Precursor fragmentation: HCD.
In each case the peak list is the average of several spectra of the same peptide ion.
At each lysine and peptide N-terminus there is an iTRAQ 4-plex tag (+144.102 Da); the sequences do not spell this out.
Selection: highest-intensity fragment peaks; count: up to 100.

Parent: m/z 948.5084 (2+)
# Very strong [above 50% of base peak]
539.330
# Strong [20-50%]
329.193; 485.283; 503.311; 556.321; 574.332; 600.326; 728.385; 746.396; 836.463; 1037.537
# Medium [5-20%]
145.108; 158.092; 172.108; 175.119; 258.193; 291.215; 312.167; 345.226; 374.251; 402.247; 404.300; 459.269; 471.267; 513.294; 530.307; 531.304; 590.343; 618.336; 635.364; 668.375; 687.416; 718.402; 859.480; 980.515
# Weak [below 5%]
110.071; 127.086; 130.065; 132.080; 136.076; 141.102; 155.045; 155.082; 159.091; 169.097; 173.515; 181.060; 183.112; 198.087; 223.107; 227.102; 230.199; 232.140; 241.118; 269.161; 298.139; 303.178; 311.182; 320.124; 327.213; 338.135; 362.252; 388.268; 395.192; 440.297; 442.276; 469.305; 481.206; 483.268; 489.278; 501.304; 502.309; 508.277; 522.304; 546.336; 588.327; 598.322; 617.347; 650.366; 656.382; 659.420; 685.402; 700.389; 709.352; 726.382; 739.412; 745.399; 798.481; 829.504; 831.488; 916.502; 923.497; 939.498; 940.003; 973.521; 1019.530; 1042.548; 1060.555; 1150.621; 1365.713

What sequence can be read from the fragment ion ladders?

In neutral form, the 2+ precursor at m/z 948.5084 has a mass of 1895.002 Da.

Start at 19.018 (water plus a proton) and follow the y series from the C-terminus:
y1 175.119: +156.101 = R
y2 232.140: +57.021 = G
y3 329.193: +97.053 = P
y4 442.276: +113.083 = L/I
y5 539.330: +97.054 = P
y6 668.375: +129.045 = E
y7 739.412: +71.037 = A
y8 836.463: +97.051 = P
y9 923.497: +87.034 = S
y10 980.515: +57.018 = G
y11 1037.537: +57.022 = G
y12 1150.621: +113.084 = L/I
y14 1365.713: +215.092 = a gap consistent with N + T, or Q + S
Subtract the last y ion from the whole peptide (MH+): 530.30 = residues not identified by this step

Series: b; read from: N-terminus; start: a proton (1.007):
b1 258.193: +257.186 = L/I with the terminal +144.10
b2 345.226: +87.033 = S
b3 531.304: +186.078 = W
b4 618.336: +87.032 = S
b5 746.396: +128.060 = Q
b6 859.480: +113.084 = L/I
b7 916.502: +57.022 = G
b8 973.521: +57.019 = G
b9 1060.555: +87.034 = S

The match is the peptide LSWSQLGGSPAEPIPGR. Its calculated mass is 1895.002 Da. These steps cannot tell L from I.

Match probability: 0.99
Marked peaks: 539.330 [y5], 329.193 [y3], 836.463 [y8], 1037.537 [y11], 600.326 [b4-H2O], 503.311 [a3], 746.396 [b5], 728.385 [b5-H2O], 175.119 [y1], 859.480 [b6], 531.304 [b3], 618.336 [b4], 145.108 [whole tag], 312.167 [y3-NH3], 513.294 [b3-H2O], 980.515 [y10], 668.375 [y6], 718.402 [a5], 345.226 [b2], 590.343 [a4], 258.193 [b1], 158.092 [y1-NH3], 923.497 [y9], 916.502 [b7], 1150.621 [y12], 1060.555 [b9], 940.003 [precursor-NH3(2+)], 155.082 [internal PG], 650.366 [y6-H2O], 141.102 [internal PA-CO], 169.097 [internal PA], 1042.548 [b9-H2O], 831.488 [a6], 973.521 [b8], 298.139 [internal PAE], 739.412 [y7], 311.182 [y3-H2O], 522.304 [y5-NH3], 232.140 [y2], 442.276 [y4], 230.199 [a1], 508.277 [internal PAEPI], 127.086 [internal PG-CO], 227.102 [internal EP], 1365.713 [y14], 939.498 [precursor-H2O(2+)], 159.091 [imm W], 1019.530 [y11-H2O], 395.192 [internal PAEP], 327.213 [b2-H2O]